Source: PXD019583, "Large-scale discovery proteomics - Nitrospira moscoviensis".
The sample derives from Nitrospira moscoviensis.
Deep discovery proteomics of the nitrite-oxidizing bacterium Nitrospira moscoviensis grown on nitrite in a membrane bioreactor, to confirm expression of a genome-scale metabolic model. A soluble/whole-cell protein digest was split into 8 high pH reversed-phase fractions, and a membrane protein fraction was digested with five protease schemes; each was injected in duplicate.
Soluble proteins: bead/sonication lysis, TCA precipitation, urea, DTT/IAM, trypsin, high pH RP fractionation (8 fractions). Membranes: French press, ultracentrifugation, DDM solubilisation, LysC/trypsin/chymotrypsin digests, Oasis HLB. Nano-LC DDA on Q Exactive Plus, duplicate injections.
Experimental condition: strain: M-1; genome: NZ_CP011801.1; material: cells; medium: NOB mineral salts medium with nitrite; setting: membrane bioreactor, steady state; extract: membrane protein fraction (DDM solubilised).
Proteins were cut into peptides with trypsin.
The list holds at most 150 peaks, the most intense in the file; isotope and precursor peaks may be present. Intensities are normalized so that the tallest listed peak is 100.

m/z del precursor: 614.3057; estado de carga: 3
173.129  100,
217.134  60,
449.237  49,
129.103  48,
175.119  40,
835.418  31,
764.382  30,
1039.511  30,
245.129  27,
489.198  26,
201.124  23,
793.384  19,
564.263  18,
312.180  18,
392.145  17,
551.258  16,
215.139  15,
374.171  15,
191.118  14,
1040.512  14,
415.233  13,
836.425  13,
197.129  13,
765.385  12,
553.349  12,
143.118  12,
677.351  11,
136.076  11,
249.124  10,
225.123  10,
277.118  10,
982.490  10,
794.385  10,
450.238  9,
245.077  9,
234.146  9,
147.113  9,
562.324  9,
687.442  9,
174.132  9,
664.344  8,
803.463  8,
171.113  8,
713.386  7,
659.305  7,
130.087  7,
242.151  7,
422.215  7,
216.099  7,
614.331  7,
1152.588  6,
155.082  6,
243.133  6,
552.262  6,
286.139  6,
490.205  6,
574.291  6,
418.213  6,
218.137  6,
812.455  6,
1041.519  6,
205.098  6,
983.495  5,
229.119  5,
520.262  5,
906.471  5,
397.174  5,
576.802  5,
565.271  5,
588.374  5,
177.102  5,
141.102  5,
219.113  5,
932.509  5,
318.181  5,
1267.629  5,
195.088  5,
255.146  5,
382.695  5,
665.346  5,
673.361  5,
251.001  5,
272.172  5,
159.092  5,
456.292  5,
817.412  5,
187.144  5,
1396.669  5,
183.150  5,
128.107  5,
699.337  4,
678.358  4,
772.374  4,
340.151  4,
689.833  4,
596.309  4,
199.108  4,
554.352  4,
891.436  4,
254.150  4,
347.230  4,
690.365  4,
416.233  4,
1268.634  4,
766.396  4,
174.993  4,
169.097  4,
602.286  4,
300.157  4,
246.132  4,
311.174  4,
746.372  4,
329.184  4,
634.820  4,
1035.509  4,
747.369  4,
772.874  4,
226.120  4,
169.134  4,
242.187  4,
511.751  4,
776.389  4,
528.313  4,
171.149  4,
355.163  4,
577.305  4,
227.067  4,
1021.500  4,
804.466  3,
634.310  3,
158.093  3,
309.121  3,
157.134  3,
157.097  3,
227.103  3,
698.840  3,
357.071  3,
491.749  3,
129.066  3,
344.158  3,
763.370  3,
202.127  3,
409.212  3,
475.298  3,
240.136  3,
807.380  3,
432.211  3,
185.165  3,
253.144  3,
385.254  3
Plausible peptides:
  SLPFEDLGFASLDHHR 99%
Formula: C83H121N23O25
Precursor error: +2.6 ppm
Backbone bonds with an ion: 14 of 15
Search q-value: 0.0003
From protein: PurE domain-containing protein (NITMOv2_0481, A0A0K2G8K9)
Location: 29-44
Species: Nitrospira moscoviensis
Measured neutral mass: 1839.895 Da
Ions assigned: 175.119 [y(1)], 312.180 [y(2)], 449.237 [y(3)], 225.123 [y(3)++], 564.263 [y(4)], 677.351 [y(5)], 764.382 [y(6)], 382.695 [y(6)++], 835.418 [y(7)], 418.213 [y(7)++], 982.490 [y(8)], 491.749 [y(8)++], 1039.511 [y(9)], 520.262 [y(9)++], 1152.588 [y(10)], 576.802 [y(10)++], 1267.629 [y(11)], 634.310 [y(11)++], 1396.669 [y(12)], 698.840 [y(12)++], 772.374 [y(13)++], 201.124 [b(2)], 574.291 [b(5)], 158.093 [y(1)-NH3], 432.211 [y(3)-NH3], 746.372 [y(6)-H2O], 817.412 [y(7)-H2O], 409.212 [y(7)-H2O++], 1021.500 [y(9)-H2O], 511.751 [y(9)-NH3++], 689.833 [y(12)-H2O++], 763.370 [y(13)-H2O++], 173.129 [a(2)], 143.118 [int(LG-CO)], 171.113 [int(LG)], 177.102 [int(GF-CO)], 191.118 [int(FA-CO)], 205.098 [int(GF)], 217.134 [int(PF-CO)], 219.113 [int(FA)], 227.067 [int(ED-H2O)], 229.119 [int(DL)], 245.077 [int(ED)], 245.129 [int(PF)], 249.124 [int(FE-CO)], 277.118 [int(FE)], 286.139 [int(DLG)], 318.181 [int(LGF)], 374.171 [int(PFE)], 392.145 [int(FED)], 489.198 [int(PFED)], 602.286 [int(PFEDL)], 659.305 [int(PFEDLG)], 174.132 [a(2) 13C], 202.127 [b(2) 13C], 218.137 [int(PF-CO) 13C], 246.132 [int(PF) 13C], 450.238 [y(3) 13C], 490.205 [int(PFED) 13C], 565.271 [y(4) 13C], 577.305 [y(10)++ 13C], 678.358 [y(5) 13C], 699.337 [y(12)++ 13C], 747.369 [y(6)-H2O 13C], 765.385 [y(6) 13C], 772.874 [y(13)++ 13C], 836.425 [y(7) 13C], 983.495 [y(8) 13C], 1040.512 [y(9) 13C], 1041.519 [y(9) 13C2], 1268.634 [y(11) 13C]